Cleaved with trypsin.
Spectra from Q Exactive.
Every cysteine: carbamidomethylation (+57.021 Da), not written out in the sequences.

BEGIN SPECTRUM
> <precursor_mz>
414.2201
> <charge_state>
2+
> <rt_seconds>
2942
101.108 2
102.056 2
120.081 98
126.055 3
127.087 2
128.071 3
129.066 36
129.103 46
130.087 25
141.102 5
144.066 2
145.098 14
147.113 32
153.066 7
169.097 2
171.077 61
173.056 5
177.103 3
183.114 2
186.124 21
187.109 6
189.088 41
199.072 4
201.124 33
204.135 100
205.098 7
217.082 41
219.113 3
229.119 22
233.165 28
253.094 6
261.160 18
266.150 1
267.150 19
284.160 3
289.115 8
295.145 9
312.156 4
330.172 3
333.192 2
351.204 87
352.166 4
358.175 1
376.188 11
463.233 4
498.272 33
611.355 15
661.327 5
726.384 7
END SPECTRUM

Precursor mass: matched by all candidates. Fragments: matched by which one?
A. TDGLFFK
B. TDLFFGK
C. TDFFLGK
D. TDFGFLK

Option B, TDLFFGK.

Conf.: 99%
Fragment matches: 147.113 [y1]; 204.135 [y2]; 351.204 [y3]; 498.272 [y4]; 611.355 [y5]; 726.384 [y6]; 217.082 [b2]; 129.103 [y1-H2O]; 130.087 [y1-NH3]; 186.124 [y2-H2O]; 187.109 [y2-NH3]; 333.192 [y3-H2O]; 199.072 [b2-H2O]; 312.156 [b3-H2O]; 189.088 [a2]; 177.103 [internal-FG-CO]; 201.124 [internal-DL-CO]; 205.098 [internal-FG]; 229.119 [internal-DL]; 233.165 [internal-LF-CO]; 261.160 [internal-LF]; 267.150 [internal-FF-CO]; 295.145 [internal-FF]; 352.166 [internal-FFG]; 376.188 [internal-DLF]; 101.108 [imm K]; 120.081 [imm F]